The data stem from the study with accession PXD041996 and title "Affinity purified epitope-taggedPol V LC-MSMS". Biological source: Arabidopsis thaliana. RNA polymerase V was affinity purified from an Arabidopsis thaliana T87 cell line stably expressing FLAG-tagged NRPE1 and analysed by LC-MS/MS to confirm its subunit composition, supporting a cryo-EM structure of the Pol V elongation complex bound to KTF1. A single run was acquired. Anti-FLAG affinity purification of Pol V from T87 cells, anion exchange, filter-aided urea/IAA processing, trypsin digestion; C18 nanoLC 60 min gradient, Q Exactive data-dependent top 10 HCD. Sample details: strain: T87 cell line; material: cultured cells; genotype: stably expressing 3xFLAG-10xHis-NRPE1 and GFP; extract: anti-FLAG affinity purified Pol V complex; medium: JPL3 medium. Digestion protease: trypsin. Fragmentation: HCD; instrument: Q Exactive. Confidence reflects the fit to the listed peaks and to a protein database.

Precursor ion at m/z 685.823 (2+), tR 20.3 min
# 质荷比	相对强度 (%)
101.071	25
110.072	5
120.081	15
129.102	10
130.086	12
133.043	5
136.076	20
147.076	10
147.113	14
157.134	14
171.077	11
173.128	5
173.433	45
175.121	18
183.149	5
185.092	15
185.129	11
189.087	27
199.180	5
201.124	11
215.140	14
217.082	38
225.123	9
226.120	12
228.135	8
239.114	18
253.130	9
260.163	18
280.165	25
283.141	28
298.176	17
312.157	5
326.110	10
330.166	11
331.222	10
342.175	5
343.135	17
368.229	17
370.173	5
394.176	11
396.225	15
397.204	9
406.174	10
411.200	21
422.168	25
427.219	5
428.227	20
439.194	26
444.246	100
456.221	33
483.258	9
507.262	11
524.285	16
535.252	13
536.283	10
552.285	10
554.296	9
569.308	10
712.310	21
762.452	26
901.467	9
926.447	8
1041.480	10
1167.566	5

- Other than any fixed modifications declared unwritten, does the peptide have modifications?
  The answer is no.

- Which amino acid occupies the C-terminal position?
  K, that is, lysine.

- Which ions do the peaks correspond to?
  y(1) (147.113), y(3) (397.204), y(6) (712.310), y(8) (926.447), y(9) (1041.480), b(2) (217.082), b(3) (330.166), y(1)-H2O (129.102), y(1)-NH3 (130.086), b(3)-H2O (312.157), a(2) (189.087), Y immonium (136.076)

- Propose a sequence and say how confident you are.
  SELDTLGEESYK (99%)

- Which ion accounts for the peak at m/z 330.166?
  At m/z 330.166: b(3), corresponding to the first 3 residues (SEL), charge 1+.

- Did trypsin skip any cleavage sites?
  No missed cleavages.

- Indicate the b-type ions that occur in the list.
  b2 and b3.